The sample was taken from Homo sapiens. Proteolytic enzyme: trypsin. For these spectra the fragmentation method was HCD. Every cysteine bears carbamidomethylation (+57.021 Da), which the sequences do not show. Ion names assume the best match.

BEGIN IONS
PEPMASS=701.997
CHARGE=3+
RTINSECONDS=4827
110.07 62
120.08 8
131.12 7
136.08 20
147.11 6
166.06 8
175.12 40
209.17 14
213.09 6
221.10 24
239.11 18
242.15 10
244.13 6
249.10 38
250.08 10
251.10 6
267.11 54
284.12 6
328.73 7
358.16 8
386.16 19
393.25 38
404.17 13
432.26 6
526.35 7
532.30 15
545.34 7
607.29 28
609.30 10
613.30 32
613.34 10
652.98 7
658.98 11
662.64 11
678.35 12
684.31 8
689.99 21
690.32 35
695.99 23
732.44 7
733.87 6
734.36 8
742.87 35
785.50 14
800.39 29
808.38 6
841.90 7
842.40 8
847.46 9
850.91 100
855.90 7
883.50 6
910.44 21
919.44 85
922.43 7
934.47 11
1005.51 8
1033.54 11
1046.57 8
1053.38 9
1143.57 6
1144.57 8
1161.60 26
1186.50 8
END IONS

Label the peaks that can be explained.
y1 +R (175.12) | y5++ (328.73) | y6 +E (785.50) | y6++ (393.25) | y8++ +YD (532.30) | y10++ +YE (678.35) | y11++ +E (742.87) | y12++ +D (800.39) | y13++ +T (850.91) | y14++ +H (919.44) | y14+++ (613.30) | y15+++ +H (658.98) | b2 +EH (267.11) | b3 +H (404.17) | y4-NH3 (526.35) | y7-NH3 (883.50) | y8-NH3 (1046.57) | y11-H2O++ (733.87) | y11-NH3++ (734.36) | y13-H2O++ (841.90) | y13-NH3++ (842.40) | y14-H2O++ (910.44) | b2-H2O (249.10) | b3-H2O (386.16) | a2 (239.11) | prec-H2O+++ (695.99) | int. DEL (358.16) | imm. H (110.07) | imm. Y (136.08)

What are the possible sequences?
- EHHTDEYEYDELIVRR, 0.99